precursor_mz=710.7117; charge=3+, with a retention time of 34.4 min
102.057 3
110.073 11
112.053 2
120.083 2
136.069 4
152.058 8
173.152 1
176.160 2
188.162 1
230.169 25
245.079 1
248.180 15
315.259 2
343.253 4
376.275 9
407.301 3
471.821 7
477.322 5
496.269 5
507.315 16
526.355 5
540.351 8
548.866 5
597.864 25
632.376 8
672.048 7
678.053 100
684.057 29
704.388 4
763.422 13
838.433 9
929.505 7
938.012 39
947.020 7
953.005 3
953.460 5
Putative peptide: (+229.16)-ILK(+229.16)EHDS(+79.97)FDMK(+229.16)
Probability correct: 0.99
Modifications: a TMT 6/10/11-plex tag on the N-terminus, a TMT 6/10/11-plex tag on K3, phosphorylation on S7 and a TMT 6/10/11-plex tag on K11; Elemental formula: C84[13C]12H156N18[15N]3O28PS; Intensity explained: 62%; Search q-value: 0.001; Precursor neutral mass: 2129.113 Da; Residues whose order the peaks leave open: L2-K3, S7-D9
Fragment matches: 376.275 -> y1 +K(+229.16); 507.315 -> y2 +M; 343.253 -> b1 +(+229.16)-I; 407.301 -> b3++ +LK(+229.16); 471.821 -> b4++ +E; 540.351 -> b5++ +H; 597.864 -> b6++ +D; 838.433 -> y5-H3PO4; 953.460 -> y6-H3PO4; 632.376 -> b7-H3PO4++; 763.422 -> b9-H3PO4++; 315.259 -> a1; 678.053 -> precursor-H3PO4+++; 110.073 -> immonium H; 120.083 -> immonium F; 230.169 -> whole tag

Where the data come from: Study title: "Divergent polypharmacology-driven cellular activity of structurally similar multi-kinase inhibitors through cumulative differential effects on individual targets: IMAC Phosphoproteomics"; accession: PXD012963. Source species: Homo sapiens. Digest: trypsin. The instrument was Q Exactive.